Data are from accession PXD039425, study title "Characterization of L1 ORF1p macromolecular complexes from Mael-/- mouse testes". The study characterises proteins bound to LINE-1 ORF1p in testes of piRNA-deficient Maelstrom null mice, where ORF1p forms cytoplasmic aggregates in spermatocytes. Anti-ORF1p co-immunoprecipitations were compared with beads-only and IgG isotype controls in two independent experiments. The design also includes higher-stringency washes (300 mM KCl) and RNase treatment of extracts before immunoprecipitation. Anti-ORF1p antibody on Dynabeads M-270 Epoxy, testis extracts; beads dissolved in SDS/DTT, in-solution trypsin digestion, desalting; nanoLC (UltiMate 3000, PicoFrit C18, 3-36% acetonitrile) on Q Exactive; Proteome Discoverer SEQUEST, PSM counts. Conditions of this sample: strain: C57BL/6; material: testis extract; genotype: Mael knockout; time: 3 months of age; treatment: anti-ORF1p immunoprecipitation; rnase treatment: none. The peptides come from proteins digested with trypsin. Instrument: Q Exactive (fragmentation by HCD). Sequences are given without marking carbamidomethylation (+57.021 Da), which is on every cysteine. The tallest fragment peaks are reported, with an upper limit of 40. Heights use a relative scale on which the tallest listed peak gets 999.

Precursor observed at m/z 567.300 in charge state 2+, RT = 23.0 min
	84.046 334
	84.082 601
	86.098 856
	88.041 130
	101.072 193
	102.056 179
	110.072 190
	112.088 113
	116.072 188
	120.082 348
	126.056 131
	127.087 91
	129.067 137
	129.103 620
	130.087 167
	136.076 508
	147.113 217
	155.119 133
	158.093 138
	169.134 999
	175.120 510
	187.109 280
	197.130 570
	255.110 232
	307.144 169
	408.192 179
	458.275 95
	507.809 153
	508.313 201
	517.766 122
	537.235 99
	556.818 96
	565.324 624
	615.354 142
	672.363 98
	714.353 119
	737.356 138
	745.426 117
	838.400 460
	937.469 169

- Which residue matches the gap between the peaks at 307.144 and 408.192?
  Observed difference: 101.048. Matching residue: threonine (T). Residue mass: 101.048.

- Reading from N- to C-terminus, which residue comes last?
  K, lysine.

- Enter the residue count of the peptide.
  It contains 10 residues.

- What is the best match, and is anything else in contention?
  VPVTSLETCK
Certainty: high

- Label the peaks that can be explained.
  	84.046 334 [immonium E-18]
	84.082 601 [immonium K-17]
	86.098 856 [immonium L/I]
	88.041 130 [?]
	101.072 193 [?]
	102.056 179 [immonium E]
	110.072 190 [?]
	112.088 113 [?]
	116.072 188 [?]
	120.082 348 [?]
	126.056 131 [?]
	127.087 91 [?]
	129.067 137 [?]
	129.103 620 [y1-18]
	130.087 167 [y1-17]
	136.076 508 [?]
	147.113 217 [y1]
	155.119 133 [?]
	158.093 138 [?]
	169.134 999 [a2]
	175.120 510 [?]
	187.109 280 [?]
	197.130 570 [b2]
	255.110 232 [?]
	307.144 169 [y2]
	408.192 179 [y3]
	458.275 95 [?]
	507.809 153 [?]
	508.313 201 [?]
	517.766 122 [y9(2+)]
	537.235 99 [y4]
	556.818 96 [?]
	565.324 624 [?]
	615.354 142 [?]
	672.363 98 [?]
	714.353 119 [?]
	737.356 138 [y6]
	745.426 117 [?]
	838.400 460 [y7]
	937.469 169 [y8]

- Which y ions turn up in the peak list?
  y1, y2, y3, y4, y6, y7, y8 and y9.

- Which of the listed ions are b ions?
  b2.

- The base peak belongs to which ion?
  The ion a2 accounts for m/z 169.134: the first 2 residues (VP), charge 1+, minus CO.